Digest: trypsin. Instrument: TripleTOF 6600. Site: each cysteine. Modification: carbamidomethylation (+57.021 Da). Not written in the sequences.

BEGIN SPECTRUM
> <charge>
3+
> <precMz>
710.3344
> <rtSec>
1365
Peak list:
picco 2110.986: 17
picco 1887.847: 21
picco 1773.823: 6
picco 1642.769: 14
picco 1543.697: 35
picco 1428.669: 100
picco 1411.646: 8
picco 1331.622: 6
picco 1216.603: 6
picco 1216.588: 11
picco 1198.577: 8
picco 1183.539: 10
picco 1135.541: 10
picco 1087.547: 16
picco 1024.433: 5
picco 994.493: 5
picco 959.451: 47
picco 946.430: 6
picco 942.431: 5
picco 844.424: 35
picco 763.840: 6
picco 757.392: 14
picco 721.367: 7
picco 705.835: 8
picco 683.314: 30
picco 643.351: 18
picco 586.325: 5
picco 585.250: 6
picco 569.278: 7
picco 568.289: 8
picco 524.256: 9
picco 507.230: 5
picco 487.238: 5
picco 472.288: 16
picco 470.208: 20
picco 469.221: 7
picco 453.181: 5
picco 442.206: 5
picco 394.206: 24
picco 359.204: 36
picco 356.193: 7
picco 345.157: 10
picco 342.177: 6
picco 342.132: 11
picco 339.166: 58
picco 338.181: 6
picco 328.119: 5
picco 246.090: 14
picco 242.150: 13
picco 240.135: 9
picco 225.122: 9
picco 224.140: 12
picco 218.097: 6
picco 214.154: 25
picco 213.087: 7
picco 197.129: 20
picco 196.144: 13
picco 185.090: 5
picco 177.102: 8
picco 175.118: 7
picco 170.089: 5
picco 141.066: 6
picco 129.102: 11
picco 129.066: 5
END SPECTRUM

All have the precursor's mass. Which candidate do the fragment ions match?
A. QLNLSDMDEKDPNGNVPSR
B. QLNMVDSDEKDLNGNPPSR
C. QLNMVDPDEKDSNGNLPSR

Choice C (QLNMVDPDEKDSNGNLPSR). b and y ions that find a matching peak: 6 for A, 10 for B and 18 for C.

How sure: confident, 99%
Explained peaks: {"175.118": "y1+", "185.090": "internal PS", "213.087": "internal DP", "214.154": "a2+", "218.097": "internal NM-CO", "224.140": "b2-H2O+", "225.122": "b2-NH3+", "242.150": "b2+", "246.090": "internal NM", "338.181": "b3-H2O+", "339.166": "b3-NH3+", "342.177": "y3-NH3+", "345.157": "internal NMV", "356.193": "b3+", "359.204": "y3+", "469.221": "b4-H2O+", "470.208": "b4-NH3+", "472.288": "y4+", "487.238": "b4+", "568.289": "b5-H2O+", "569.278": "b5-NH3+", "585.250": "internal PDEKD", "586.325": "y5+", "643.351": "y6+", "683.314": "b6-H2O+", "705.835": "y13-H2O++", "757.392": "y7+", "763.840": "y14-NH3++", "844.424": "y8+", "942.431": "y9-NH3+", "959.451": "y9+", "1024.433": "b9-H2O+", "1087.547": "y10+", "1198.577": "y11-H2O+", "1216.588": "y11+", "1331.622": "y12+", "1411.646": "y13-NH3+", "1428.669": "y13+", "1642.769": "y15+", "1773.823": "y16+", "1887.847": "y17+"}